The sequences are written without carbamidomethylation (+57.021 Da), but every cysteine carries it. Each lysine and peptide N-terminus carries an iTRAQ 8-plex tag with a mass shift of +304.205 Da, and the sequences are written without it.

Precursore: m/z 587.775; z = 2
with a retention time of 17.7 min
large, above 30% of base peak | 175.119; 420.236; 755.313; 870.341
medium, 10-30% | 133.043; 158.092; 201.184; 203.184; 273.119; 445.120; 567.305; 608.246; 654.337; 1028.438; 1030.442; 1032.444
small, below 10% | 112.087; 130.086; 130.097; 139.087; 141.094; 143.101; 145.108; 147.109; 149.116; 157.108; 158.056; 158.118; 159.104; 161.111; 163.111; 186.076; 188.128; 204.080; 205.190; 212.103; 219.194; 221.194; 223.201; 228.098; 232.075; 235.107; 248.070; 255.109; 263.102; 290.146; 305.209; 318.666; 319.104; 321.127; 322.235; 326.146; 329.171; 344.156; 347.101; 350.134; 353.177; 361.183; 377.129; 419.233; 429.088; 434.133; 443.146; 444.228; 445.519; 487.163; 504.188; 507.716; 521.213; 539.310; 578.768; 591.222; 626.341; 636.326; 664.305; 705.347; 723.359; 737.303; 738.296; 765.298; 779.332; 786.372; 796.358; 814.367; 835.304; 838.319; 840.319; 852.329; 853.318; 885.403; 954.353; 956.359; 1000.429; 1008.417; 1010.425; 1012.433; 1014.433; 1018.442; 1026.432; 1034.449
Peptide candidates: {"DFSCADR": 0.99}
Mods: only the fixed ones | Formula: C41[13C]7H75N14[15N]O17S | Backbone bonds with an ion: 6 of 6 | Precursor neutral mass: 1173.535 Da
Fragment assignments: y1 +R 175.12; y2 +D 290.15; y3 +A 361.18; y4 +C 521.21; y5 +S 608.25; y6 +F 755.31; b1 +D 420.24; b2 +F 567.31; b3 +S 654.34; b4 +C 814.37; b5 +A 885.40; b6 +D 1000.43; y1-H2O 157.11; y1-NH3 158.09; y2-NH3 273.12; y3-NH3 344.16; y4-NH3 504.19; y5-NH3 591.22; y6-H2O 737.30; y6-NH3 738.30; b3-H2O 636.33; b4-H2O 796.36; a2 539.31; a3 626.34; a4 786.37; parent-H2O²⁺ 578.77; int. CA-CO 204.08; int. CA 232.08; int. FS 235.11; int. SC 248.07; int. SCA 319.10; int. CAD 347.10; int. SCAD 434.13; Imm-R-NH3 112.09; Imm-C(cam) 133.04; whole tag 305.21

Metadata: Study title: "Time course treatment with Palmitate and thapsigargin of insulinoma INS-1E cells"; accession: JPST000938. The analysed material came from Rattus rattus. Recorded for this sample: material: INS-1E insulinoma cells; strain: INS-1E. Proteins were subjected to digestion with trypsin. Measured on LTQ Orbitrap Velos (HCD).